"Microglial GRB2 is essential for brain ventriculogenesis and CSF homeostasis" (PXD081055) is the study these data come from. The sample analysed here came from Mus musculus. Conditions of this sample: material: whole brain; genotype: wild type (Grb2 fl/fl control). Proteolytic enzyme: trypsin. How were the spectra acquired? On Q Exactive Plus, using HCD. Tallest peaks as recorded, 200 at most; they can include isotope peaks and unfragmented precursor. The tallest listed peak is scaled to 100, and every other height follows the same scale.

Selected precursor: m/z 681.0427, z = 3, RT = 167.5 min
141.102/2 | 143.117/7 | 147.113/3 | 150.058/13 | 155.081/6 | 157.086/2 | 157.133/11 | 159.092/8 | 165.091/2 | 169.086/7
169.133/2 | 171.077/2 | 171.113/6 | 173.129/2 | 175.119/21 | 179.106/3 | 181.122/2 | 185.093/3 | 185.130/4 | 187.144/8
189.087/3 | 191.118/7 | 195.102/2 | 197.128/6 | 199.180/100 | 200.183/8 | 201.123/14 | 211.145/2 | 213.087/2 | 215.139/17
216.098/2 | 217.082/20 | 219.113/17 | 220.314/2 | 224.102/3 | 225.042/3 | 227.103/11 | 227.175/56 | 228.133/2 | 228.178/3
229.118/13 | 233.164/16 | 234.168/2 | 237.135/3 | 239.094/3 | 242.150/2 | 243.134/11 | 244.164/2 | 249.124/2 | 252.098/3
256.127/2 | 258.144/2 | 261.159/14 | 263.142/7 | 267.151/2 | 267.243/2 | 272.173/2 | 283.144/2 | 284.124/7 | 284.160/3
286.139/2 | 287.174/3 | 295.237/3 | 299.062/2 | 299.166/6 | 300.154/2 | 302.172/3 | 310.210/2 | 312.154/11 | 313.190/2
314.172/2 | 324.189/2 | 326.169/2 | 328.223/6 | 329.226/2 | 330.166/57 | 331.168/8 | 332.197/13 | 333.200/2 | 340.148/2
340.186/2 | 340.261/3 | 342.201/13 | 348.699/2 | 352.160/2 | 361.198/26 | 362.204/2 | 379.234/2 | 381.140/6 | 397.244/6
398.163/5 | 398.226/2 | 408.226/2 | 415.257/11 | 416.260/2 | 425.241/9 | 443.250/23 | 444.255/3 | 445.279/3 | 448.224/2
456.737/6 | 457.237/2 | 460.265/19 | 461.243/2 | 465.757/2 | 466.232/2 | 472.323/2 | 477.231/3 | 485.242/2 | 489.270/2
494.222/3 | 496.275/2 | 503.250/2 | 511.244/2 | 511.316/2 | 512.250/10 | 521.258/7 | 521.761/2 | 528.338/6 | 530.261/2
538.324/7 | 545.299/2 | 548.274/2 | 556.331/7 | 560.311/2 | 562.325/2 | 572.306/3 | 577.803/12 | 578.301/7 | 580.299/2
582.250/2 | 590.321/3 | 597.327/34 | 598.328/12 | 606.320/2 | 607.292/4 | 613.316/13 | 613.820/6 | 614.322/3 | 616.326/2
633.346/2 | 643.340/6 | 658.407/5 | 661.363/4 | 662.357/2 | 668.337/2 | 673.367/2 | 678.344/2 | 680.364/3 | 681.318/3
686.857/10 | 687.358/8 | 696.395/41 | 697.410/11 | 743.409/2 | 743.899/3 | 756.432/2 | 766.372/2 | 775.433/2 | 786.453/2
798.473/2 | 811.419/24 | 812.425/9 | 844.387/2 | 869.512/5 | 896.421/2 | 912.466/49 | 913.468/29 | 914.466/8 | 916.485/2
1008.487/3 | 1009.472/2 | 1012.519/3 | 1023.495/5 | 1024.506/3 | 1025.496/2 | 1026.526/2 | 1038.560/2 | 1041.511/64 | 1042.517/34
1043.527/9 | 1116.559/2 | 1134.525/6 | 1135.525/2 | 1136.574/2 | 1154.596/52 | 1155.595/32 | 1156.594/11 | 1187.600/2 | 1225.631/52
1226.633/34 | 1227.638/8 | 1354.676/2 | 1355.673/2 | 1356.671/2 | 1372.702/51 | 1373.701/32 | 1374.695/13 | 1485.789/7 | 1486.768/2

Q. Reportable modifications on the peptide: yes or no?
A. Negative.

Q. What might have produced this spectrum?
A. LLTDLLFALETDVHVWR
Confidence in the match: 99%

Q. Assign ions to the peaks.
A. y(1) 175.119 | y(2) 361.198 | y(3) 460.265 | y(4) 597.327 | y(4)^2 299.166 | y(5) 696.395 | y(5)^2 348.699 | y(6) 811.419 | y(7) 912.466 | y(7)^2 456.737 | y(8) 1041.511 | y(8)^2 521.258 | y(9) 1154.596 | y(9)^2 577.803 | y(10) 1225.631 | y(10)^2 613.316 | y(11) 1372.702 | y(11)^2 686.857 | y(12) 1485.789 | b(2) 227.175 | b(3) 328.223 | b(4) 443.250 | b(5) 556.331 | y(4)-NH3 580.299 | y(5)-NH3^2 340.186 | y(7)-NH3^2 448.224 | y(8)-H2O 1023.495 | y(8)-H2O^2 512.250 | y(9)-H2O 1136.574 | y(11)-H2O 1354.676 | y(11)-NH3^2 678.344 | b(3)-H2O 310.210 | b(4)-H2O 425.241 | b(5)-H2O 538.324 | b(7)-H2O 798.473 | b(8)-H2O 869.512 | a(2) 199.180 | a(4) 415.257 | a(5) 528.338 | int. AL-CO 157.133 | int. AL 185.130 | int. LT-CO 187.144 | int. TD-CO 189.087 | int. FA-CO 191.118 | int. LT-H2O 197.128 | int. DL-CO 201.123 | int. LT 215.139 | int. TD 217.082 | int. FA 219.113 | int. DL 229.118 | int. LF-CO 233.164 | int. VH 237.135 | int. LE 243.134 | int. LF 261.159 | int. LTD-H2O 312.154 | int. ALE 314.172 | int. LTD 330.166 | int. LFA 332.197 | int. DLL 342.201 | int. DVH 352.160 | int. LLFA 445.279 | int. DLLF 489.270 | Imm-W 159.092 | a(2) iso1 200.183 | b(2) iso1 228.178 | int. LF-CO iso1 234.168 | b(3) iso1 329.226 | int. LTD iso1 331.168 | int. LFA iso1 333.200 | y(2) iso1 362.204 | a(4) iso1 416.260 | b(4) iso1 444.255 | y(7)^2 iso1 457.237 | y(8)^2 iso1 521.761 | y(9)^2 iso1 578.301 | y(4) iso1 598.328 | y(10)^2 iso1 613.820 | y(10)^2 iso2 614.322 | y(11)^2 iso1 687.358 | y(6) iso1 812.425 | y(7) iso1 913.468 | y(7) iso2 914.466 | y(8)-H2O iso1 1024.506 | y(8) iso1 1042.517 | y(8) iso2 1043.527 | y(9) iso1 1155.595 | y(9) iso2 1156.594 | y(10) iso1 1226.633 | y(10) iso2 1227.638 | y(11)-H2O iso1 1355.673 | y(11)-H2O iso2 1356.671 | y(11) iso1 1373.701 | y(11) iso2 1374.695

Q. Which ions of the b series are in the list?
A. b2, b3, b4 and b5.

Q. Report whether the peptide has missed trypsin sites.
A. There are none.

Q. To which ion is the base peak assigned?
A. At m/z 199.180: a(2), corresponding to the first 2 residues (LL), charge 1+, minus CO.